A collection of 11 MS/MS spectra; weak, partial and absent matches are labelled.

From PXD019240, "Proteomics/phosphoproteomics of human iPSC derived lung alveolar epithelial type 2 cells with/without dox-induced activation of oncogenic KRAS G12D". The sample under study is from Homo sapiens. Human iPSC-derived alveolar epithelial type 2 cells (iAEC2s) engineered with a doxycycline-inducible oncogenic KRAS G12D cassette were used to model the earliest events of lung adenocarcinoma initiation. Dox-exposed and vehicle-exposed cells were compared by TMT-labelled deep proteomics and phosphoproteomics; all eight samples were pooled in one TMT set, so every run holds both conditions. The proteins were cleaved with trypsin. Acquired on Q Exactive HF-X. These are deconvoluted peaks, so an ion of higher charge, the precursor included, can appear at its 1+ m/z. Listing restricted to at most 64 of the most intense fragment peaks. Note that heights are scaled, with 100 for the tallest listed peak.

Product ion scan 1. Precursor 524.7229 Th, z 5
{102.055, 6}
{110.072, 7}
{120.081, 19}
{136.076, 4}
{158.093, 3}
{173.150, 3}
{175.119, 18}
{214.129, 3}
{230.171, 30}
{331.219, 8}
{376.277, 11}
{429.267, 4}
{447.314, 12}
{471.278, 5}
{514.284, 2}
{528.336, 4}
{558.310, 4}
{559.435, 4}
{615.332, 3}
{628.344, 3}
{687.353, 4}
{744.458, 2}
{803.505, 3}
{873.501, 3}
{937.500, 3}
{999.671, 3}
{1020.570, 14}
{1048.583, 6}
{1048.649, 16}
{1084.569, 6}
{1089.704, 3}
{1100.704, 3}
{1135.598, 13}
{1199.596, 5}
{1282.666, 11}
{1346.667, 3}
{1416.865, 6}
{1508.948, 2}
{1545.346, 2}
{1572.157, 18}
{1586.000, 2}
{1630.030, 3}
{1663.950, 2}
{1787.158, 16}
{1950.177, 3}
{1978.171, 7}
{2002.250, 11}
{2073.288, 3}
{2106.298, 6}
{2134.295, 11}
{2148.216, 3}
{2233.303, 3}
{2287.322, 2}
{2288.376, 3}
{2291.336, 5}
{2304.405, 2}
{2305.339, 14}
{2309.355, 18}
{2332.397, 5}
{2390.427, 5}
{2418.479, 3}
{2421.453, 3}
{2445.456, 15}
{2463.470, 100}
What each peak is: 175.119 y1 | 1100.704 y8 | 803.505 b3 | 1663.950 b9 | 2134.295 b11 | 744.458 b12^3+ | 2332.397 b13 | 158.093 y1-17 | 559.435 a1 | 2106.298 a11 | 2304.405 a13 | 102.055 Imm-E | 230.171 tag ion
Best hit: [TMT6plex]-K[TMT6plex]SETEK[TMT6plex]ESGLK[TMT6plex]PTLR - 0.90
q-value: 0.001 | Stretches of unproven order: K1-E3, T4-E7, S8-G9, L10-K11

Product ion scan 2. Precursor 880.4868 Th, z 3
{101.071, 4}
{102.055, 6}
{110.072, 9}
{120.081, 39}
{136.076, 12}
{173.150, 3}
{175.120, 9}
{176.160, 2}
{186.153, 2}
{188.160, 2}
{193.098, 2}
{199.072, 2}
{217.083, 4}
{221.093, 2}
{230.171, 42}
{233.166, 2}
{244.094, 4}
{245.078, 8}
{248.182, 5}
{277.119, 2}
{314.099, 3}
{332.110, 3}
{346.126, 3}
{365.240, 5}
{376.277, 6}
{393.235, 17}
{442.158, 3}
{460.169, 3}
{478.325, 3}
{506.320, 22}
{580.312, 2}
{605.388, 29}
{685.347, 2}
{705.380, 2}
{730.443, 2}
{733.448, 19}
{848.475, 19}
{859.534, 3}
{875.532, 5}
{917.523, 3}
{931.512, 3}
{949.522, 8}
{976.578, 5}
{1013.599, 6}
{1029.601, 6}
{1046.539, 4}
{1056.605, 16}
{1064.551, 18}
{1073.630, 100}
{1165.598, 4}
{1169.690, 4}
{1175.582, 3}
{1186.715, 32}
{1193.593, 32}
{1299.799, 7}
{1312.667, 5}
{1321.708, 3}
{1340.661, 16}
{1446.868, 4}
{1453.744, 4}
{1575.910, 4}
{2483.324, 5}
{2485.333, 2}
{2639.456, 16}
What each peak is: 175.120 y1 | 875.532 y6 | 976.578 y7 | 1073.630 y8 | 1186.715 y9 | 1299.799 y10 | 1446.868 y11 | 1575.910 y12 | 393.235 b1 | 506.320 b2 | 605.388 b3 | 733.448 b4 | 848.475 b5 | 949.522 b6 | 1064.551 b7 | 1193.593 b8 | 1340.661 b9 | 1453.744 b10 | 730.443 y4-17 | 1056.605 y8-17 | 1169.690 y9-17 | 931.512 b6-18 | 1046.539 b7-18 | 1175.582 b8-18 | 365.240 a1 | 478.325 a2 | 1165.598 a8 | 1312.667 a9 | 2639.456 p | 199.072 internal DT-18 | 217.083 internal DT | 244.094 internal QD | 245.078 internal DE | 277.119 internal EF | 314.099 internal DTD-18 | 332.110 internal DTD | 346.126 internal TDE | 460.169 internal QDTD | 101.071 Imm-Q | 102.055 Imm-E | 120.081 Imm-F | 136.076 Imm-Y | 230.171 tag ion
Best hit: [TMT6plex]-YLVQDTDEFILPTGANK[TMT6plex]TR - 0.99
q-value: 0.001 | Stretches of unproven order: G14-T18

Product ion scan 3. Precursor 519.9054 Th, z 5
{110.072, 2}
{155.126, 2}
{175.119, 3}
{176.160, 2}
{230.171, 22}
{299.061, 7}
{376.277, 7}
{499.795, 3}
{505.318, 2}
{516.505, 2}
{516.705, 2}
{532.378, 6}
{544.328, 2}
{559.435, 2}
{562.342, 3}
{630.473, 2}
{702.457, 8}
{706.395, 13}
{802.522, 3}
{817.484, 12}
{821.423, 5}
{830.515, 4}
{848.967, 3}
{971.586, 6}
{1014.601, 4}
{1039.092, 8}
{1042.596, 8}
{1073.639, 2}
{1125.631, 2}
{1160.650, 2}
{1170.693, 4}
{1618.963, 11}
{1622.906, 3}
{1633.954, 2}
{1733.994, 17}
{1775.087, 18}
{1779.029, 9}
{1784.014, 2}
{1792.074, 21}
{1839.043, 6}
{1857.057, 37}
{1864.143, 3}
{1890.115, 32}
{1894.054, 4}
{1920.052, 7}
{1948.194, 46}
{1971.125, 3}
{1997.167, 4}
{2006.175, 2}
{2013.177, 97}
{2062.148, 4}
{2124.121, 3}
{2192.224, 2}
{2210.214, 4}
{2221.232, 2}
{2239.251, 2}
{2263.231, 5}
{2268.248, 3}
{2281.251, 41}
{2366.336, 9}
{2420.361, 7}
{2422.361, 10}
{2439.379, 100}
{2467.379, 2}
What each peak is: 175.119 y1 | 499.795 b6^2+ | 1971.125 b13 | 1042.596 b14^2+ | 2221.232 b15 | 516.505 p-17^5+ | 110.072 Imm-H | 230.171 tag ion | 516.705 p-17^5+ isotope
Best hit: [TMT6plex]-ERLLQEAQK[TMT6plex]LSDTLHSLR - 0.25 or anything else - 0.75

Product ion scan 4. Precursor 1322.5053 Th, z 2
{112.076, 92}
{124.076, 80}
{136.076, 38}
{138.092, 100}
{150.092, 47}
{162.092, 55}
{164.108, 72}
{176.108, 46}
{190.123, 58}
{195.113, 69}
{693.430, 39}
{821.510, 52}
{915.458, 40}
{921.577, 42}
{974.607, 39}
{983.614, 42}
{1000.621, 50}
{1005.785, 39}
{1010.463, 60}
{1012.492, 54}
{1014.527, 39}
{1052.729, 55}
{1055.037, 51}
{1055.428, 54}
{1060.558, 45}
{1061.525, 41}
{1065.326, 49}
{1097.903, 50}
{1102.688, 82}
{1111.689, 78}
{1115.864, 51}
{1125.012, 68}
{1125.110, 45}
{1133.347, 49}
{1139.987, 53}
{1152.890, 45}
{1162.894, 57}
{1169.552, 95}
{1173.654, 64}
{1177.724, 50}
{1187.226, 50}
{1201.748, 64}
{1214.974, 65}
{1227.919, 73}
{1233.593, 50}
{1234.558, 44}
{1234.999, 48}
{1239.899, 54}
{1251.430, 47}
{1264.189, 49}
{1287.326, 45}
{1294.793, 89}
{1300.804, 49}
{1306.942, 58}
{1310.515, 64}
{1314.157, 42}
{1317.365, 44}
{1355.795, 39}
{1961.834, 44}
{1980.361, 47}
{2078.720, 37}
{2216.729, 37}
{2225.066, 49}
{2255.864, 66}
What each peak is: no ion series assigned
Best hit: no reliable match

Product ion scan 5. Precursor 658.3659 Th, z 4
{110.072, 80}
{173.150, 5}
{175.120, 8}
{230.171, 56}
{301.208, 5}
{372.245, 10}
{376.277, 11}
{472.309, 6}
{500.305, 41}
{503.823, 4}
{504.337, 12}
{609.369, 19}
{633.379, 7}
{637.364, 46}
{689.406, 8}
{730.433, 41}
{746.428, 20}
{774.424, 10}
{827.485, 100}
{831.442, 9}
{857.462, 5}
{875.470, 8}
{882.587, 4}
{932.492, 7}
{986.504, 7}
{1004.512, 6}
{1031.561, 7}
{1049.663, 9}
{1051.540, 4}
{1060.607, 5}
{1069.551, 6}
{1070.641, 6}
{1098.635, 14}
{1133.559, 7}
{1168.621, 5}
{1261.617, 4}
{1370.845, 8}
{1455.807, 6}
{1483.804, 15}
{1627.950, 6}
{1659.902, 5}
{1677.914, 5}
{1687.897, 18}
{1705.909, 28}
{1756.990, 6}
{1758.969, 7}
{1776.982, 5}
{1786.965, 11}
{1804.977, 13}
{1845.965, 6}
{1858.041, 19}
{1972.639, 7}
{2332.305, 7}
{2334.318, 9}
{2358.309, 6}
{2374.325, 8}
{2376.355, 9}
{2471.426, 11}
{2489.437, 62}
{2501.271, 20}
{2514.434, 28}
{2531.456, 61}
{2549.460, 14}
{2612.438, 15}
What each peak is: no ion series assigned
Best hit: no reliable match

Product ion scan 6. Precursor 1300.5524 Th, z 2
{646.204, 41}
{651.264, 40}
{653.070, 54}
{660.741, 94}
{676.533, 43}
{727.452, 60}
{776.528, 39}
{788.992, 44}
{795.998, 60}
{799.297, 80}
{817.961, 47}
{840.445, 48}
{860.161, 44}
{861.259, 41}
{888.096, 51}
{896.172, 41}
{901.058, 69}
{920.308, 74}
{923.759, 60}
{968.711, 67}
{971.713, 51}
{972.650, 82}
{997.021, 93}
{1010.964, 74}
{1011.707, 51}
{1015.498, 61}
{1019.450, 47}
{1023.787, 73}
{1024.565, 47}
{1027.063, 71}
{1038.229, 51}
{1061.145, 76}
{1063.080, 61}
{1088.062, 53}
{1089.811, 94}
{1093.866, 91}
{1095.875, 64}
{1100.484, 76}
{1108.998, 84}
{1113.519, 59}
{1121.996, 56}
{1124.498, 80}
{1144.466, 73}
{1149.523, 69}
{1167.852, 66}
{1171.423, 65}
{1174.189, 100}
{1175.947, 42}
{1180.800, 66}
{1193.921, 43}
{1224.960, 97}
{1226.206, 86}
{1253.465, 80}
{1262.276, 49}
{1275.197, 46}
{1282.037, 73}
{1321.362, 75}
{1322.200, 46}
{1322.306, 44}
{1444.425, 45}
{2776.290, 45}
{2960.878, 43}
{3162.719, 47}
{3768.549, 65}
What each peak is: no ion series assigned
Best hit: not identified

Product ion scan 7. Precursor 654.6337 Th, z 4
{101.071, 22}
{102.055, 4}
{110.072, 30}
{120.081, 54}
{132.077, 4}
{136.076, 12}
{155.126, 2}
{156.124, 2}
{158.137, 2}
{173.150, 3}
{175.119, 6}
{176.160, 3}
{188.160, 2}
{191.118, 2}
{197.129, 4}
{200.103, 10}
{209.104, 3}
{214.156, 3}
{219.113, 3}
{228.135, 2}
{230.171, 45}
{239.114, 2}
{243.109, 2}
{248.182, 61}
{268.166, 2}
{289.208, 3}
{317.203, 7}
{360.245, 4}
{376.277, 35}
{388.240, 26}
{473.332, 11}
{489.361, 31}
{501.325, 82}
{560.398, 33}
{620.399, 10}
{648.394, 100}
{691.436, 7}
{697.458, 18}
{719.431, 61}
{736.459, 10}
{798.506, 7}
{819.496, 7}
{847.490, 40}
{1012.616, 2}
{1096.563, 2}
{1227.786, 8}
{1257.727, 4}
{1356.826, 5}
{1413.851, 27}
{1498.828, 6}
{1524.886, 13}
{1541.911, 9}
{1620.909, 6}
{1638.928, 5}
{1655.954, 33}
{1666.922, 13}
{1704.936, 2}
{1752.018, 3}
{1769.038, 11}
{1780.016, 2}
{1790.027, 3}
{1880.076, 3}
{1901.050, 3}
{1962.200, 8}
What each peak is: no ion series assigned
Best hit: unidentified

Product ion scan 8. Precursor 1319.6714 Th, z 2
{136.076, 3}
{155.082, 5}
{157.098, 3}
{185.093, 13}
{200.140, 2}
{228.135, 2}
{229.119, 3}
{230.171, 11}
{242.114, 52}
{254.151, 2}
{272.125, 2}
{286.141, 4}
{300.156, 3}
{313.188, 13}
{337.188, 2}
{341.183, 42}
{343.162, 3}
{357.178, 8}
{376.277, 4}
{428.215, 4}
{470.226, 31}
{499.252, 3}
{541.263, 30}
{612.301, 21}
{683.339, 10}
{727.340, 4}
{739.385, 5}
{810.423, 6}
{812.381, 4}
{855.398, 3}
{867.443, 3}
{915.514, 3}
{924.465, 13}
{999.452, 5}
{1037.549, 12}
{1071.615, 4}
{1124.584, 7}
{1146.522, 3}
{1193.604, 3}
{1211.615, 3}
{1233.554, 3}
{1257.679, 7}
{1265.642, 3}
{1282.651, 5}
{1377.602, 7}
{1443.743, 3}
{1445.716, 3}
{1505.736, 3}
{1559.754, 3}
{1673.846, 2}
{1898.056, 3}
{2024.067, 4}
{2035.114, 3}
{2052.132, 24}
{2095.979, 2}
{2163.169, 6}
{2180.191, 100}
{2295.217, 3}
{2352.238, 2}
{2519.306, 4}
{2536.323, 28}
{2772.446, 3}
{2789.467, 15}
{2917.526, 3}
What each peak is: no ion series assigned
Best hit: no peptide assigned

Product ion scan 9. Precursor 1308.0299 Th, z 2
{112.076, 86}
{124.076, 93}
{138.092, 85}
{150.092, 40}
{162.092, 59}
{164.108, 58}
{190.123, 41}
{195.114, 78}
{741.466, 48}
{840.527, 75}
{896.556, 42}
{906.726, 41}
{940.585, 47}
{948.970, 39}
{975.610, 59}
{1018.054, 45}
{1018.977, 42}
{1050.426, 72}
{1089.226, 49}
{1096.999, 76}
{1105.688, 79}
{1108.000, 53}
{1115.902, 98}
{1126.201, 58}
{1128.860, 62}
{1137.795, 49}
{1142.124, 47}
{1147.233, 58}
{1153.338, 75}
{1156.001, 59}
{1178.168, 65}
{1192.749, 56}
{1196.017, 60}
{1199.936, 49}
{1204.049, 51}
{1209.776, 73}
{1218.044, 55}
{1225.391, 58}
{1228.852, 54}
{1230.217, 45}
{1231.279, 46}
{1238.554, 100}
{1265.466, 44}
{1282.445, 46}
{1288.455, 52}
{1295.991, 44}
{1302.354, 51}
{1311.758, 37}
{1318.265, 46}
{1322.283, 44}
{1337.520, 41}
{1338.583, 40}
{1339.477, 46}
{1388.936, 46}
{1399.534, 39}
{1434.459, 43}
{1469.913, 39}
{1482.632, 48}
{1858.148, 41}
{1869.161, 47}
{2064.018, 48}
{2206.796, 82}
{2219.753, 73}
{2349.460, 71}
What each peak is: no ion series assigned
Best hit: unknown

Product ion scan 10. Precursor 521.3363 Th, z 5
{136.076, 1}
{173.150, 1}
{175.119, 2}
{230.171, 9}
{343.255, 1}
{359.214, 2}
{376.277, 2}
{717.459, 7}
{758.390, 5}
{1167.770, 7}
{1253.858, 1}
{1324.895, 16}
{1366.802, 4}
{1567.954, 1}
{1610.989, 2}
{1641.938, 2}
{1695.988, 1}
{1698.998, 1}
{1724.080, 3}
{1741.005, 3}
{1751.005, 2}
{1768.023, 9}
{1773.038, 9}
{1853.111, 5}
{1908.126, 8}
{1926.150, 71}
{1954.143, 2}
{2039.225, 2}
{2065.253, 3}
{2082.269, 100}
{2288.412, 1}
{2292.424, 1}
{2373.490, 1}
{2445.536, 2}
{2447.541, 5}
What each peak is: no ion series assigned
Best hit: none found

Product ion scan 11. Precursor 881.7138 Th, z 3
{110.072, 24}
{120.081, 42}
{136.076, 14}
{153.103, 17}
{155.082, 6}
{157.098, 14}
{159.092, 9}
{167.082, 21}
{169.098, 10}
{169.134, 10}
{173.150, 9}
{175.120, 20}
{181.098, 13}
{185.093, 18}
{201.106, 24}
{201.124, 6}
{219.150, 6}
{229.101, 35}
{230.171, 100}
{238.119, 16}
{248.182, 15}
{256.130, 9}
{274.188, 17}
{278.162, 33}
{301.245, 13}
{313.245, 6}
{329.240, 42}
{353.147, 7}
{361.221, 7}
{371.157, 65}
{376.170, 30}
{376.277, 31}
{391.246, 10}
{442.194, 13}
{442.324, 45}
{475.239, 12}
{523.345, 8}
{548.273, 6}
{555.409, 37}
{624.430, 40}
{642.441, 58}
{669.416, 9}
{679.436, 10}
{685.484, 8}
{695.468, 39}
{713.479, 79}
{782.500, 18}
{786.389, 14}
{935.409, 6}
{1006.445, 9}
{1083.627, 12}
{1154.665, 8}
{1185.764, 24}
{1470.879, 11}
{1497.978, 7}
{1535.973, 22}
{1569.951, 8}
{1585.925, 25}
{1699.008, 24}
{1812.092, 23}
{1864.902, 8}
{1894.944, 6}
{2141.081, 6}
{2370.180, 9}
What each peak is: no ion series assigned
Best hit: none found